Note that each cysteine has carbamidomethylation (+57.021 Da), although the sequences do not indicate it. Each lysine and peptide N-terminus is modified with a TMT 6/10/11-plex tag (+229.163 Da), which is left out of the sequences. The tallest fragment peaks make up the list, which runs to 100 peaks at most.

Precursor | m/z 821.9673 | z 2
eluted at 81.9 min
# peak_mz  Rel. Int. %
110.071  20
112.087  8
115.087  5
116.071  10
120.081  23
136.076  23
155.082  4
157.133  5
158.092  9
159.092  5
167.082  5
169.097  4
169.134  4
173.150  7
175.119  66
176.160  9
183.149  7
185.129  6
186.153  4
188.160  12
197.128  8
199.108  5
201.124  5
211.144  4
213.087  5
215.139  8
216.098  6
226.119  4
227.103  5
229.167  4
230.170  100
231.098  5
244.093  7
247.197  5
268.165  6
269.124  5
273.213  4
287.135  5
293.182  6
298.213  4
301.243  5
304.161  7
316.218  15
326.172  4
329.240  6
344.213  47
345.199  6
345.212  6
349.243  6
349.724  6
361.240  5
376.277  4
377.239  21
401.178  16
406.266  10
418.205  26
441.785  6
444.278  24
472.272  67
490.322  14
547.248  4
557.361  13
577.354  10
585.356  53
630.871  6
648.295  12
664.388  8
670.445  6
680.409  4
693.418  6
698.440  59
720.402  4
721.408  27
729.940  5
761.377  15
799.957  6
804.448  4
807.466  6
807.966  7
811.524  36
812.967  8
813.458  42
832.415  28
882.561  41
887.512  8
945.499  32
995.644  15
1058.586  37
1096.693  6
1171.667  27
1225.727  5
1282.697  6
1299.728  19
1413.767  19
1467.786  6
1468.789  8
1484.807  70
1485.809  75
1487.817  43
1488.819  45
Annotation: 175.12 is y1 +R | 304.16 is y2 +E | 418.21 is y3 +N | 547.25 is y4 +E | 648.30 is y5 +T | 761.38 is y6 +L | 832.42 is y7 +A | 945.50 is y8 +L | 1058.59 is y9 +L | 1171.67 is y10 +L | 1299.73 is y11 +Q | 344.21 is b1 +N | 472.27 is b2 +Q | 585.36 is b3 +L | 698.44 is b4 +L | 811.52 is b5 +L | 882.56 is b6 +A | 995.64 is b7 +L | 1096.69 is b8 +T | 1225.73 is b9 +E | 158.09 is y1-NH3 | 287.14 is y2-NH3 | 401.18 is y3-NH3 | 1282.70 is y11-NH3 | 316.22 is a1 | 444.28 is a2 | 557.36 is a3 | 670.45 is a4 | 812.97 is parent-H2O^2 | 813.46 is parent-NH3^2 | 157.13 is int(LA-CO) | 185.13 is int(LA) | 197.13 is int(LT-H2O) | 213.09 is int(TE-H2O) | 215.14 is int(LT) | 216.10 is int(EN-CO) | 231.10 is int(TE) | 244.09 is int(EN) | 298.21 is int(LLA) | 112.09 is Imm-R-NH3 | 230.17 is cleaved tag | 345.21 is b1+i
What it could be: {"NQLLLALTENER": "99%"}
PTMs: only the fixed ones
Precursor error: -3.2 ppm
Intensity explained: 58%
Cleavages seen: 11 of 11
Source protein: ABC1 atypical kinase-like domain-containing protein (Synpcc7942_0708, Q31QC9)
Precursor neutral mass: 1641.920 Da
Order not shown by the fragments: none

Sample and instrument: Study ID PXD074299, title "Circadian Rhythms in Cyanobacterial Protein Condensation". Material from Synechococcus elongatus PCC 7942 = FACHB-805 was analysed. Experimental condition: strain: PCC 7942; time: dawn; extract: soluble supernatant fraction. The peptides result from digestion with trypsin. The peptide ions were fragmented by HCD; the mass spectrometer was Orbitrap Fusion Lumos.